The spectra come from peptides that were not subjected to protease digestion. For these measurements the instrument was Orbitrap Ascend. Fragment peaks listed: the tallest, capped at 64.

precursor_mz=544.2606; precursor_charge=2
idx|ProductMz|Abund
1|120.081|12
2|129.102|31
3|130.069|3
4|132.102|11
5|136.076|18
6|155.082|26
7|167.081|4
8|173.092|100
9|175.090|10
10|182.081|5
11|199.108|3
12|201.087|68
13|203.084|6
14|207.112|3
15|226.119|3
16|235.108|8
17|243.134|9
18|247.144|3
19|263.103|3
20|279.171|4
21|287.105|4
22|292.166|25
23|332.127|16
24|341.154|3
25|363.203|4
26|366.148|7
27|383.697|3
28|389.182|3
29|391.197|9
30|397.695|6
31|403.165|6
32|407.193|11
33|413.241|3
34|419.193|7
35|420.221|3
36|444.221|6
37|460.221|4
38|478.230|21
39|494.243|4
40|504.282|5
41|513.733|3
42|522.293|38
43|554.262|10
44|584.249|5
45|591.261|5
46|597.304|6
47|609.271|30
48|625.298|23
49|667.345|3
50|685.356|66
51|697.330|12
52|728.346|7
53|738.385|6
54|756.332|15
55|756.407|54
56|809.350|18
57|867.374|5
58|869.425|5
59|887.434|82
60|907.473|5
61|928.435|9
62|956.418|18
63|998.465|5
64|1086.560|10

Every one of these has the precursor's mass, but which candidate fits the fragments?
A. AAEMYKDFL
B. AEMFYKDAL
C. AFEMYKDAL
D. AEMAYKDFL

Option D, AEMAYKDFL. The counts of b and y ions that match are 7 for A, 7 for B, 2 for C and 11 for D.

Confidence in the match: firm, 99%
Peak assignments: a2 at 173.09, y7 at 887.43, b2 at 201.09, y5 at 685.36, y4 at 522.29, int(YK) at 292.17, int(AYKD) at 478.23, imm(Y) at 136.08, b7 at 809.35, b8 at 956.42, b3 at 332.13, imm(F) at 120.08, y1 at 132.10, int(YKD) at 407.19, int(YKDF) at 554.26, int(MA-CO) at 175.09, int(KDF) at 391.20, int(AY) at 235.11, int(MAY) at 366.15, y6-H2O at 738.39, int(MA) at 203.08, b4 at 403.17, y7^2 at 444.22, y4-H2O at 504.28, y7-H2O at 869.43, y8-H2O at 998.47, int(AYK) at 363.20, y2 at 279.17, int(MAYK) at 494.24, int(AY-CO) at 207.11, int(DF) at 263.10, y5-H2O at 667.35